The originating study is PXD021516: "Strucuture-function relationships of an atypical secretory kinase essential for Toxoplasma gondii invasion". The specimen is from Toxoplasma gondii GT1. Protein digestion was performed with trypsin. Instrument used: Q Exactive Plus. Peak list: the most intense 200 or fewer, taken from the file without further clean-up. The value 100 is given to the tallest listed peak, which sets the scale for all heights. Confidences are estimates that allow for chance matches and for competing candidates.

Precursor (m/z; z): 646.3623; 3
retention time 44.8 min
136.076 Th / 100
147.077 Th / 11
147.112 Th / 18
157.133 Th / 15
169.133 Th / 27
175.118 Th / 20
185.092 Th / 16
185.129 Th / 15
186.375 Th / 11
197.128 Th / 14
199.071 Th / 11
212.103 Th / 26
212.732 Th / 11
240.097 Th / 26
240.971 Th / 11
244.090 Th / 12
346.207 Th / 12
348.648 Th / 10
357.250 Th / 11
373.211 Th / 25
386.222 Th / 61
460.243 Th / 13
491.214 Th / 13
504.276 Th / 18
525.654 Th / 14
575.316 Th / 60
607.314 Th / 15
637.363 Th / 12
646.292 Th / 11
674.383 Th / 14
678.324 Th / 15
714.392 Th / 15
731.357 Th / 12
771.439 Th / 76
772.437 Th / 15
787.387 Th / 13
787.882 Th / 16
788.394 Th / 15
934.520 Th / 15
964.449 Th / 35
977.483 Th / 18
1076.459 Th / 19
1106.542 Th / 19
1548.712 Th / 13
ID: AKLFLETTVYPVAASAAGK (90%)
Intensity explained: 40%
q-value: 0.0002
Protein: Transmembrane protein (TGGT1_313080, S7W1K2)
Residues: 307-325
Species: Toxoplasma gondii
Neutral mass: 1936.065 Da
Order taken from the database: A1-Y10, A14-S15, A16-G18
What each peak is: 136.076 Y immonium; 147.112 y1; 346.207 y4; 386.222 y9²⁺; 504.276 y6; 575.316 y7; 674.383 y8; 771.439 y9; 772.437 y9 13C